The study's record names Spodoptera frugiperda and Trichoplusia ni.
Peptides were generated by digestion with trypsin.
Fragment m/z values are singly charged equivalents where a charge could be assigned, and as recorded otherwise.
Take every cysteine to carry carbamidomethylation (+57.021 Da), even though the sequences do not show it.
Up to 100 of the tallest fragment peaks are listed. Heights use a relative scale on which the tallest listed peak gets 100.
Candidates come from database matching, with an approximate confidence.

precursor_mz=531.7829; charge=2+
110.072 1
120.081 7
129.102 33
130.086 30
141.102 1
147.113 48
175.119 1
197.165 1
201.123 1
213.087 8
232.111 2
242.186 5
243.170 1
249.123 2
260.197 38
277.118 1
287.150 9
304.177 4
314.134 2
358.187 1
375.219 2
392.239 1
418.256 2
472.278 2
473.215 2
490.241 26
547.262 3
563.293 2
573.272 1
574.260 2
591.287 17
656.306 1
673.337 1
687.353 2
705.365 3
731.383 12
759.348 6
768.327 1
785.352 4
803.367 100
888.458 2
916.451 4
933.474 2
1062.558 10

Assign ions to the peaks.
147.113 y1; 260.197 y2; 472.278 y4; 304.177 b2; 490.241 b4; 591.287 b5; 803.367 b7; 916.451 b8; 129.102 y1-H2O; 130.086 y1-NH3; 242.186 y2-H2O; 243.170 y2-NH3; 287.150 b2-NH3; 358.187 b3-NH3; 473.215 b4-NH3; 573.272 b5-H2O; 574.260 b5-NH3; 785.352 b7-H2O; 563.293 a5; 888.458 a8; 1062.558 p; 213.087 int. PD; 314.134 int. DTP; 120.081 imm F

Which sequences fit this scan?
FRADTPDIK [99%]